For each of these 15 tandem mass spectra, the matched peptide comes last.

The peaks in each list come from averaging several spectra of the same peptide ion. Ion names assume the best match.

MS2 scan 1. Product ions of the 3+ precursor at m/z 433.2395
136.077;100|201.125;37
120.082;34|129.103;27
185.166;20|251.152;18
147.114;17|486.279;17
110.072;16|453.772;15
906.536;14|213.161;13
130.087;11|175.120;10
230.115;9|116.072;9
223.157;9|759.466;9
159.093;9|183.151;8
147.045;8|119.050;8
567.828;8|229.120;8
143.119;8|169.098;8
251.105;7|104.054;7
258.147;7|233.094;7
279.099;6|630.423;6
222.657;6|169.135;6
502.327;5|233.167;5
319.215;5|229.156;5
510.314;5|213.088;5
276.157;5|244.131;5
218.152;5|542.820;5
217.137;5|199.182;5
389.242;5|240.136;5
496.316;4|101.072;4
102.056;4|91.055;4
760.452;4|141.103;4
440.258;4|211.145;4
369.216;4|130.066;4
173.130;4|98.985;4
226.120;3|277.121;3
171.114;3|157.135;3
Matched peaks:
| m/z | ion |
|---|---|
| 136.077 | immonium Y |
| 201.125 | int DI-CO |
| 120.082 | immonium F |
| 129.103 | y1-H2O |
| 147.114 | y1 |
| 453.772 | y7^2 |
| 906.536 | y7 |
| 130.087 | y1-NH3 |
| 759.466 | y6 |
| 567.828 | y9^2 |
| 229.120 | int DI |
| 251.105 | a2 |
| 258.147 | y2-H2O |
| 279.099 | b2 |
| 630.423 | y5 |
| 502.327 | y4 |
| 510.314 | y8^2 |
| 276.157 | y2 |
| 389.242 | y3 |
| 102.056 | immonium E |
| 277.121 | int FE |
Possible sequences: {"YDIFEKLIEK": 0.99}
Molecular formula: C62H96N12O18

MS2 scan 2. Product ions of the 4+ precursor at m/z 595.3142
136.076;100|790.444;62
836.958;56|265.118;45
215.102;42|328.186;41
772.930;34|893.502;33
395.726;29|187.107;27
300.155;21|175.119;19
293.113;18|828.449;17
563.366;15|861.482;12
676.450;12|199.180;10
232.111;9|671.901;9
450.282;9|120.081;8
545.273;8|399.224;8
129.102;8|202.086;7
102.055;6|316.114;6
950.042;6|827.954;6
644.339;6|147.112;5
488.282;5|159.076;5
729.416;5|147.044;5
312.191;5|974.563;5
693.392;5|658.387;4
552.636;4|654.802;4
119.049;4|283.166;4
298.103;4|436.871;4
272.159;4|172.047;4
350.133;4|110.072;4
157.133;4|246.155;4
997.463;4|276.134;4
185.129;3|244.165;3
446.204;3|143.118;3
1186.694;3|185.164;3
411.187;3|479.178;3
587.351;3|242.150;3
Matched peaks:
| m/z | ion |
|---|---|
| 136.076 | immonium Y |
| 265.118 | a2 |
| 772.930 | y13^2 |
| 300.155 | int GEI |
| 175.119 | y1 |
| 293.113 | b2 |
| 828.449 | y14-H2O^2 |
| 563.366 | y4 |
| 676.450 | y5 |
| 671.901 | y11^2 |
| 450.282 | y3 |
| 120.081 | immonium F |
| 102.055 | immonium E |
| 316.114 | int EGE |
| 729.416 | y12^2 |
| 298.103 | int EGE-H2O |
| 350.133 | b3 |
| 1186.694 | y10 |
| 479.178 | b4 |
Possible sequences: {"YEGEIIQ[Deamidated]SDRPGENILLFKR": 0.99}
Molecular formula: C106H168N28O34

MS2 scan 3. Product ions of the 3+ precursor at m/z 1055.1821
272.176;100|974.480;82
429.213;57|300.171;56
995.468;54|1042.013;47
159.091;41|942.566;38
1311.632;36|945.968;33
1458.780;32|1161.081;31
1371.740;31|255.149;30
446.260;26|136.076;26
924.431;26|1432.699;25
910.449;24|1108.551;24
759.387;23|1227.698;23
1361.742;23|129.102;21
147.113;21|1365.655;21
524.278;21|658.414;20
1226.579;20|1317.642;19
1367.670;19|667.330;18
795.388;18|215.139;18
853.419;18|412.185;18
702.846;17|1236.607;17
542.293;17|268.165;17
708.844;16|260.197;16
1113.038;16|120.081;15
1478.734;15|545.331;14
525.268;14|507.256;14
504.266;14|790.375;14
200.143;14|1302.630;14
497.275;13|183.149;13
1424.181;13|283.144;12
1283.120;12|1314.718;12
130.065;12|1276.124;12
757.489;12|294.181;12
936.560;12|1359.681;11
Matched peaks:
| m/z | ion |
|---|---|
| 272.176 | a2 |
| 429.213 | b3 |
| 300.171 | b2 |
| 995.468 | y8 |
| 159.091 | immonium W |
| 1311.632 | y22^2 |
| 136.076 | immonium Y |
| 924.431 | y7 |
| 1432.699 | y24^2 |
| 1108.551 | y9 |
| 129.102 | y1-H2O |
| 147.113 | y1 |
| 1365.655 | y11 |
| 1226.579 | y20^2 |
| 667.330 | y5 |
| 795.388 | y6 |
| 215.139 | int LT |
| 1236.607 | y10 |
| 542.293 | b4 |
| 260.197 | y2 |
| 1478.734 | y12 |
| 504.266 | y4 |
| 1302.630 | y22-H2O^2 |
| 1424.181 | y24-NH3^2 |
| 1283.120 | y21^2 |
Possible sequences: {"WLELGLTDEEKQN[Deamidated]QLEQLAEQYDELK": 0.85, "WLELGLTDEEKQ[Deamidated]NQLEQLAEQYDELK": 0.05, "WLELGLTDEEKQNQ[Deamidated]LEQLAEQYDELK": 0.05}
Same sequence; the site is what is uncertain.
Molecular formula: C139H215N33O51

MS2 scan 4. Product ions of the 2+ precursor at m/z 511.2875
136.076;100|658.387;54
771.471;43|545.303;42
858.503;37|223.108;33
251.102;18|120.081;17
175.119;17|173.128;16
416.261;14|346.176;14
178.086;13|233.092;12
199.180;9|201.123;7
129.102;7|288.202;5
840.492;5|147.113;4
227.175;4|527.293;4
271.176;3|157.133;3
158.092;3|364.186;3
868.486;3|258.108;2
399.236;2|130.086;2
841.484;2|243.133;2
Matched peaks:
| m/z | ion |
|---|---|
| 136.076 | immonium Y |
| 658.387 | y5 |
| 771.471 | y6 |
| 545.303 | y4 |
| 858.503 | y7 |
| 223.108 | a2 |
| 251.102 | b2 |
| 175.119 | y1 |
| 173.128 | int SL-CO |
| 416.261 | y3 |
| 346.176 | b3-H2O |
| 233.092 | b2-H2O |
| 199.180 | int LL-CO |
| 201.123 | int SL |
| 288.202 | y2 |
| 840.492 | y7-H2O |
| 227.175 | int LL |
| 527.293 | y4-H2O |
| 271.176 | y2-NH3 |
| 158.092 | y1-NH3 |
| 364.186 | b3 |
| 258.108 | int EQ |
| 399.236 | y3-NH3 |
| 841.484 | y7-NH3 |
| 243.133 | int LE |
Possible sequences: {"YSLLEQLR": 0.99}
Molecular formula: C46H76N12O14

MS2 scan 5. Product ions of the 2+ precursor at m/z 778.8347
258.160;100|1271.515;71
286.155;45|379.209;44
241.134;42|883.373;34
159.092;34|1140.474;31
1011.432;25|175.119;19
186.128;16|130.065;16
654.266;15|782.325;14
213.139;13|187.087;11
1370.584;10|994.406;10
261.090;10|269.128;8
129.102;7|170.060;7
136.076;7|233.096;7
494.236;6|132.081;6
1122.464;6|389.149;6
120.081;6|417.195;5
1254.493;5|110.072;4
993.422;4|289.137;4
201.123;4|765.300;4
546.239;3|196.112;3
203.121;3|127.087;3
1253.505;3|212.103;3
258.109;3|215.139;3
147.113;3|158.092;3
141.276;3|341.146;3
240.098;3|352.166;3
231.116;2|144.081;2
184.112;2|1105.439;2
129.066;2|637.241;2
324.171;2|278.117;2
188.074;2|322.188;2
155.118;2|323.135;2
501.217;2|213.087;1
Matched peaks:
| m/z | ion |
|---|---|
| 258.160 | a2 |
| 1271.515 | y10 |
| 286.155 | b2 |
| 379.209 | y3 |
| 883.373 | y7 |
| 159.092 | immonium W |
| 1140.474 | y9 |
| 1011.432 | y8 |
| 175.119 | y1 |
| 654.266 | y5 |
| 782.325 | y6 |
| 1370.584 | y11 |
| 994.406 | y8-NH3 |
| 261.090 | int ME |
| 233.096 | int ME-CO |
| 494.236 | y4 |
| 1122.464 | y9-H2O |
| 389.149 | int MEQ |
| 120.081 | immonium F |
| 417.195 | b3 |
| 1254.493 | y10-NH3 |
| 993.422 | y8-H2O |
| 765.300 | y6-NH3 |
| 546.239 | b4 |
| 203.121 | int VM-CO |
| 1253.505 | y10-H2O |
| 258.109 | int EQ |
| 158.092 | y1-NH3 |
| 240.098 | int EQ-H2O |
| 231.116 | int VM |
| 637.241 | y5-NH3 |
| 322.188 | y2 |
Possible sequences: {"WVMEQTQC[Carbamidomethyl]DGFR": 0.99}
Molecular formula: C66H97N19O21S2

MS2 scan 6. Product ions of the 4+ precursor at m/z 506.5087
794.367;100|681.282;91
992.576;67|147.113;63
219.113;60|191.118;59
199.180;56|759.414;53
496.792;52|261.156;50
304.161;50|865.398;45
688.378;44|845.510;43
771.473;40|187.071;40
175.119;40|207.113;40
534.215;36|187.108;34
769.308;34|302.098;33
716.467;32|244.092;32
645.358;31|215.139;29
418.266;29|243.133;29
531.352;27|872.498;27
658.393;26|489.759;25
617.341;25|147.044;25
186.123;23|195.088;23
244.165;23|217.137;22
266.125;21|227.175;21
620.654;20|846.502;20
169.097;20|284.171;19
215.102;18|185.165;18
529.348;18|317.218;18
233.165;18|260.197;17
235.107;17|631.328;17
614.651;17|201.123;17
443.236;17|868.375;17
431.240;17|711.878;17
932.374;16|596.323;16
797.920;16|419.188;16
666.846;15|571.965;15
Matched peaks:
| m/z | ion |
|---|---|
| 992.576 | y9 |
| 496.792 | y9^2 |
| 845.510 | y8 |
| 207.113 | a2 |
| 187.108 | y2-NH3 |
| 716.467 | y7 |
| 186.123 | y2-H2O |
| 620.654 | y18^3 |
| 846.502 | y8 iso1 |
| 317.218 | y3 |
| 235.107 | b2 |
| 711.878 | y13^2 |
| 932.374 | b9 |
| 797.920 | y15^2 |
Possible sequences: {"YAGHTASDEVFEKLTGIKG": 0.99}
Molecular formula: C90H139N23O30

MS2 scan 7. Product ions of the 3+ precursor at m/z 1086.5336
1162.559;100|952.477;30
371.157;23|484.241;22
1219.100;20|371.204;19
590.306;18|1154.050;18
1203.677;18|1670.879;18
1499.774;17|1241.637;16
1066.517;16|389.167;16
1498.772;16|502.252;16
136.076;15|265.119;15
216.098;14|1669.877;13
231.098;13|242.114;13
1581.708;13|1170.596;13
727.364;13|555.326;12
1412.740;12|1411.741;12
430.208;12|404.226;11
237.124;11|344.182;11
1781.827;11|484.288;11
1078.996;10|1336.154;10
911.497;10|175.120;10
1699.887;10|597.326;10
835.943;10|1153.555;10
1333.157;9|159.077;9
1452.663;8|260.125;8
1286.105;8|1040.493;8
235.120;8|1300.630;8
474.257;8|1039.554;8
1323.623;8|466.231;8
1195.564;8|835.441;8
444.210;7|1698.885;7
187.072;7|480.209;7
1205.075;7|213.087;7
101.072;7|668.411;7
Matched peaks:
| m/z | ion |
|---|---|
| 1162.559 | y19^2 |
| 952.477 | y7 |
| 1219.100 | y20^2 |
| 590.306 | y4 |
| 1154.050 | y19-NH3^2 |
| 1066.517 | y8 |
| 136.076 | immonium Y |
| 265.119 | b2 |
| 216.098 | int SQ |
| 1581.708 | y12 |
| 727.364 | y5 |
| 430.208 | int PFGQ |
| 404.226 | y3 |
| 237.124 | a2 |
| 1781.827 | y14 |
| 175.120 | y1 |
| 1153.555 | y19-H2O^2 |
| 1333.157 | y22^2 |
| 1452.663 | y11 |
| 1040.493 | y17^2 |
| 1323.623 | y10 |
| 1195.564 | y9 |
| 444.210 | int SQLD |
| 480.209 | b4 |
| 101.072 | immonium Q |
Possible sequences: {"YTSQLDLLPFGQLSIEEQENPQHWQTR": 0.99}
Molecular formula: C145H217N39O47

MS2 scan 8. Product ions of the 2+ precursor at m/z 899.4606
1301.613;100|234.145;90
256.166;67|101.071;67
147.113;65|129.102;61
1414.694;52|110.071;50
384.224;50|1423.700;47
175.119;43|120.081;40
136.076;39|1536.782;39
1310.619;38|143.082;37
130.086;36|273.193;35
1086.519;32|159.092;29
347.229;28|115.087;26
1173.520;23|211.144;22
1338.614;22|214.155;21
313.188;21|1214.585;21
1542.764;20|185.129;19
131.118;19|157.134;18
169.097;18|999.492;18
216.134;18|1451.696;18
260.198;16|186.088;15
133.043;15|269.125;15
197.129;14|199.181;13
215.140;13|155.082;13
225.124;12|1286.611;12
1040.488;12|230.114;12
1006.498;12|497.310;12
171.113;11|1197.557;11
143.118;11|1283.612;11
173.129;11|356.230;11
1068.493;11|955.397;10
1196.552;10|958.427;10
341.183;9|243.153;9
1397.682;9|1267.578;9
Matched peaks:
| m/z | ion |
|---|---|
| 1301.613 | y12 |
| 256.166 | b3 |
| 101.071 | immonium Q |
| 1414.694 | y13 |
| 384.224 | b4 |
| 143.082 | b2 |
| 1086.519 | y10 |
| 115.087 | a2 |
| 313.188 | int ALQ |
| 1214.585 | y11 |
| 169.097 | y1 |
| 999.492 | y9 |
| 133.043 | immonium C(cam) |
| 497.310 | b5 |
| 1197.557 | y11-NH3 |
| 1283.612 | y12-H2O |
| 356.230 | a4 |
| 1196.552 | y11-H2O |
| 1397.682 | y13-NH3 |
Possible sequences: {"AALQISQSGQTC[Carbamidomethyl]ALLSK with a sodium ion in place of a proton (+21.982 Da) (unlocalised)": 0.99}

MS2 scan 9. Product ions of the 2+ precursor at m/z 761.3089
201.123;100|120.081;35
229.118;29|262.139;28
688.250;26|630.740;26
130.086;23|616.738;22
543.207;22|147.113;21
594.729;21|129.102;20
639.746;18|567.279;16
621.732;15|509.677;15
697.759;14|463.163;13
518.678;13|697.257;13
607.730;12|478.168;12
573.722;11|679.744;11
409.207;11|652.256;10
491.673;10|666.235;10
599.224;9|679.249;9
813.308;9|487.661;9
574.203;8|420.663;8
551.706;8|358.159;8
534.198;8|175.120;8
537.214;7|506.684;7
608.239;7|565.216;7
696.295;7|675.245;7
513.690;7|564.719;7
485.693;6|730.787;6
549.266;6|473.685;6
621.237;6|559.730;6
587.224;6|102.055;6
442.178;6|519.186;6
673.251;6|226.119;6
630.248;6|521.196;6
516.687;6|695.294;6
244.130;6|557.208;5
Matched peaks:
| m/z | ion |
|---|---|
| 201.123 | a2 |
| 120.081 | immonium F |
| 229.118 | b2 |
| 262.139 | y2 |
| 130.086 | y1-NH3 |
| 147.113 | y1 |
| 129.102 | y1-H2O |
| 567.279 | y5 |
| 573.722 | y10-H2O^2 |
| 409.207 | y3 |
| 358.159 | b3 |
| 549.266 | y5-H2O |
| 102.055 | immonium E |
| 244.130 | y2-H2O |
Possible sequences: {"DLETQSQDGTFDK + a potassium ion in place of a proton (+37.956 Da) (site open)": 0.99}

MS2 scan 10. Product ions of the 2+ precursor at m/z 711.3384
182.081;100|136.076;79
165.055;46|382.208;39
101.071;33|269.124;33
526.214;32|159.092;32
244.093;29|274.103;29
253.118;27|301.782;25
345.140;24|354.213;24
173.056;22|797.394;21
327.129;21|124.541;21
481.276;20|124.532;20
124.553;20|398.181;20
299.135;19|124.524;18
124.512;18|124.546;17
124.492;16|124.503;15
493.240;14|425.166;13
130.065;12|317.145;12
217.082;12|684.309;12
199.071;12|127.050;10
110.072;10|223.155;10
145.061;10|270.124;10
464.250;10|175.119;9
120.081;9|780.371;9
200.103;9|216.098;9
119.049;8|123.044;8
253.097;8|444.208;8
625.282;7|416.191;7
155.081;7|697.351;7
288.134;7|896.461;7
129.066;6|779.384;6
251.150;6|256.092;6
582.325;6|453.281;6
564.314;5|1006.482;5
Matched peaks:
| m/z | ion |
|---|---|
| 182.081 | y1 |
| 136.076 | immonium Y |
| 382.208 | int PGNI |
| 101.071 | immonium Q |
| 269.124 | int PGN |
| 526.214 | y5 |
| 159.092 | immonium W |
| 244.093 | int N[Deamidated]GA |
| 274.103 | int TN[Deamidated]G |
| 253.118 | y2 |
| 345.140 | int TN[Deamidated]GA |
| 797.394 | b7 |
| 481.276 | int PGNIV |
| 398.181 | b3-H2O |
| 425.166 | y4 |
| 684.309 | b6 |
| 270.124 | b2-H2O |
| 780.371 | b7-NH3 |
| 625.282 | y6 |
| 416.191 | b3 |
| 288.134 | b2 |
| 896.461 | b8 |
| 779.384 | b7-H2O |
| 256.092 | int TN[Deamidated]G-H2O |
| 582.325 | int PGNIVT |
| 1006.482 | y10 |
Possible sequences: {"WTQPGNIVTN[Deamidated]GAY": 0.99}
Molecular formula: C64H92N16O21

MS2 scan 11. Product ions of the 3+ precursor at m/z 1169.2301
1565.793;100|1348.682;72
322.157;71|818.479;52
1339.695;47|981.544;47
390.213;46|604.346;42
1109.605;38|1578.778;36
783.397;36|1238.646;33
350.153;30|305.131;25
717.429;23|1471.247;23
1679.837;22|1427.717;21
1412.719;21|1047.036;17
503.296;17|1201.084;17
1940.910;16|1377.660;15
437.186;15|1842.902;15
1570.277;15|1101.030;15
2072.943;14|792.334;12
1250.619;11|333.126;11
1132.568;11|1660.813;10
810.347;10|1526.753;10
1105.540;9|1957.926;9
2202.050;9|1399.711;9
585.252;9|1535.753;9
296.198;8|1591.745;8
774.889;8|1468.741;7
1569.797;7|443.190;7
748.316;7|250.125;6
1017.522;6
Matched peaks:
| m/z | ion |
|---|---|
| 1565.793 | y13 |
| 1348.682 | y23^2 |
| 322.157 | a2 |
| 818.479 | y7 |
| 1339.695 | y11 |
| 981.544 | y8 |
| 390.213 | y3 |
| 604.346 | y5 |
| 1109.605 | y9 |
| 1578.778 | y28^2 |
| 783.397 | y13^2 |
| 1238.646 | y10 |
| 350.153 | b2 |
| 717.429 | y6 |
| 1471.247 | y26^2 |
| 1679.837 | y14 |
| 1427.717 | y25^2 |
| 503.296 | y4 |
| 1201.084 | y20^2 |
| 1940.910 | b17 |
| 437.186 | b3 |
| 1842.902 | y15 |
| 1570.277 | y28-NH3^2 |
| 1101.030 | y18^2 |
| 2072.943 | y17 |
| 792.334 | b7-H2O |
| 1250.619 | y21^2 |
| 810.347 | b7 |
| 1526.753 | y27-NH3^2 |
| 1105.540 | b10 |
| 1957.926 | y16 |
| 585.252 | int PETEQ |
| 296.198 | int PVV |
| 774.889 | b14^2 |
| 1468.741 | y12 |
| 748.316 | int PETEQY |
Possible sequences: {"WYSQSGTPVVTVKDDYNPETEQYTLTISQR": 0.99}
Molecular formula: C155H233N39O54

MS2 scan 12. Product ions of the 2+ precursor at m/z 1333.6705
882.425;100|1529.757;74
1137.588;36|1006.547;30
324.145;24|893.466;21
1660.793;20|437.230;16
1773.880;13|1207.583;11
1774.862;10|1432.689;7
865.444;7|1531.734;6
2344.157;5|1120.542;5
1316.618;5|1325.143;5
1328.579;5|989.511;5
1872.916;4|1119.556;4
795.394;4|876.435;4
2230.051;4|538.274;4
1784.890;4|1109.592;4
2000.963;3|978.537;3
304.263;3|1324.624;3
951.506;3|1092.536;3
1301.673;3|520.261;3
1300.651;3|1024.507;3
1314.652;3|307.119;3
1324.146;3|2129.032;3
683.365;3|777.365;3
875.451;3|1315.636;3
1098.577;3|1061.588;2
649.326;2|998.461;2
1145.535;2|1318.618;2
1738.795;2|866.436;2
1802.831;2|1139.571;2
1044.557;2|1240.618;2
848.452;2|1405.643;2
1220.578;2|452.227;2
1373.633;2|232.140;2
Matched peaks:
| m/z | ion |
|---|---|
| 882.425 | y7 |
| 1529.757 | y13 |
| 1137.588 | b9 |
| 1006.547 | b8 |
| 324.145 | b2 |
| 893.466 | b7 |
| 1660.793 | y14 |
| 437.230 | b3 |
| 1773.880 | y15 |
| 1207.583 | y10 |
| 1774.862 | y15 iso1 |
| 1432.689 | y12 |
| 1120.542 | b9-NH3 |
| 1325.143 | p-NH3^2 |
| 989.511 | b8-NH3 |
| 1872.916 | y16 |
| 1119.556 | b9-H2O |
| 876.435 | b7-NH3 |
| 2230.051 | y19 |
| 538.274 | b4 |
| 1784.890 | b15 |
| 1109.592 | a9 |
| 2000.963 | y17 |
| 1092.536 | y9-H2O |
| 520.261 | b4-H2O |
| 1314.652 | b11-NH3 |
| 2129.032 | y18 |
| 777.365 | b6-NH3 |
| 875.451 | b7-H2O |
| 1315.636 | b11-NH3 iso1 |
| 649.326 | b5-NH3 |
| 1318.618 | y11-NH3 |
| 1240.618 | y21^2 |
| 452.227 | y4 |
| 232.140 | y2 |
Possible sequences: {"WHLTQQVIMPPQPIDPWFYGGR": 0.99}
Molecular formula: C127H180N32O30S

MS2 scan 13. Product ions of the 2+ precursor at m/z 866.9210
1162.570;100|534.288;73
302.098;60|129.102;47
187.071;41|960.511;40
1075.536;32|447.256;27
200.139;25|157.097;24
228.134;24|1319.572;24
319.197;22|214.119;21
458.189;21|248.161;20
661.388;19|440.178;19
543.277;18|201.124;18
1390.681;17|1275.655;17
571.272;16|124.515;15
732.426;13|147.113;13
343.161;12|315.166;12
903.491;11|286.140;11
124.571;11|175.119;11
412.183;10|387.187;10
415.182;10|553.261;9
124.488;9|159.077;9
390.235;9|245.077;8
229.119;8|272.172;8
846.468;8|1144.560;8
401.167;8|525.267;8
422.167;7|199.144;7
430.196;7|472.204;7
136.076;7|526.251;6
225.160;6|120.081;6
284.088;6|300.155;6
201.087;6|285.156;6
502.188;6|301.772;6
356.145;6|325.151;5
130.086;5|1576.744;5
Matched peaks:
| m/z | ion |
|---|---|
| 1162.570 | y13 |
| 534.288 | y6 |
| 302.098 | int GED |
| 129.102 | a2 |
| 187.071 | int GE |
| 960.511 | y11 |
| 1075.536 | y12 |
| 447.256 | y5 |
| 157.097 | b2 |
| 319.197 | y3 |
| 214.119 | b3 |
| 458.189 | b5 |
| 248.161 | y2 |
| 661.388 | y7 |
| 440.178 | b5-H2O |
| 543.277 | a6 |
| 201.124 | int IS |
| 1390.681 | y15 |
| 1275.655 | y14 |
| 571.272 | b6 |
| 732.426 | y8 |
| 147.113 | y1 |
| 343.161 | b4 |
| 315.166 | a4 |
| 903.491 | y10 |
| 286.140 | int VGE |
| 415.182 | int GEDI |
| 553.261 | b6-H2O |
| 159.077 | int GE-CO |
| 390.235 | y4 |
| 245.077 | int ED |
| 229.119 | int DI |
| 846.468 | y9 |
| 1144.560 | y13-H2O |
| 401.167 | int VGED |
| 199.144 | int AI[Methyl] |
| 430.196 | a5 |
| 284.088 | int GED-H2O |
| 325.151 | b4-H2O |
| 130.086 | y1-NH3 |
| 1576.744 | y17 |
Possible sequences: {"GVGEDISDGGNAI[Methyl]SGAATK": 0.99}
Molecular formula: C70H117N21O30

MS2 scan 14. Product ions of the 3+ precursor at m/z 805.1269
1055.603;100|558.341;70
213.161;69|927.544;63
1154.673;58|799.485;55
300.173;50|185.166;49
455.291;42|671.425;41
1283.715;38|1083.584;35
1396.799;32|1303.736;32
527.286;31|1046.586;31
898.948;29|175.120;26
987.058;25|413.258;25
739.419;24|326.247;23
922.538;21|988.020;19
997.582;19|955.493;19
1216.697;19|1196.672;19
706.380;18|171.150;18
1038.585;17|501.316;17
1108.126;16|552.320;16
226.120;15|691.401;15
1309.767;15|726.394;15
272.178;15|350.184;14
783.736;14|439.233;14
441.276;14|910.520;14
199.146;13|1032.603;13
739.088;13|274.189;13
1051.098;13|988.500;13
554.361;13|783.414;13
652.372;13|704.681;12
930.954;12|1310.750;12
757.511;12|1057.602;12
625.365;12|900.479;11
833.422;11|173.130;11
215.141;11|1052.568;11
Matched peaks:
| m/z | ion |
|---|---|
| 1303.736 | y12 |
| 1046.586 | y9 |
| 987.058 | y19^2 |
| 739.419 | y21^3 iso1 |
| 922.538 | y18^2 |
| 997.582 | b10 |
| 1216.697 | y11 |
| 171.150 | a2 |
| 1108.126 | y21^2 |
| 552.320 | b5-H2O |
| 199.146 | b2 |
| 739.088 | y21^3 |
| 1051.098 | y20^2 |
| 652.372 | y12^2 |
| 757.511 | y6 |
Possible sequences: {"VVNKESGLLGISGLSSDLRVLEK": 0.90}
Molecular formula: C105H185N29O35

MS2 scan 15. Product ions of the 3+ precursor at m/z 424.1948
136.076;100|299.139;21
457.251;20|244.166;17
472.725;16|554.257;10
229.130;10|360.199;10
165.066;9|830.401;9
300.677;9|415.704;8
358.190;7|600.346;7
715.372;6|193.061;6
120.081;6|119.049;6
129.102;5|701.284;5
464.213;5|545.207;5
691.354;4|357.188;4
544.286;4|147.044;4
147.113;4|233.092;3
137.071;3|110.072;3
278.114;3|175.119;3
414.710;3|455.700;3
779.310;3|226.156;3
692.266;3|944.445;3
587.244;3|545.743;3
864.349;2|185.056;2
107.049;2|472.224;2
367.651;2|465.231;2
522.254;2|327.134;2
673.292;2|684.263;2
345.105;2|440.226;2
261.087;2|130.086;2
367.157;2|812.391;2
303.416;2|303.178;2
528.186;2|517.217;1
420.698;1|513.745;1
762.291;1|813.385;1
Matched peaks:
| m/z | ion |
|---|---|
| 136.076 | immonium Y |
| 299.139 | a2 |
| 244.166 | y2 |
| 472.725 | y8^2 |
| 554.257 | y9^2 |
| 830.401 | y7 |
| 300.677 | y5^2 |
| 415.704 | y7^2 |
| 358.190 | y6^2 |
| 600.346 | y5 |
| 715.372 | y6 |
| 129.102 | y1-H2O |
| 464.213 | y8-NH3^2 |
| 357.188 | int ARE |
| 147.113 | y1 |
| 278.114 | int YN |
| 226.156 | y2-H2O |
| 944.445 | y8 |
| 545.743 | y9-NH3^2 |
| 327.134 | b2 |
| 345.105 | int NN[Deamidated]D |
| 130.086 | y1-NH3 |
| 812.391 | y7-H2O |
| 813.385 | y7-H2O iso1 |
Possible sequences: {"YYNN[Deamidated]DAREPK": 0.98}
Molecular formula: C55H79N15O20

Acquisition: The biological material was derived from Escherichia coli. The fragments were produced by HCD.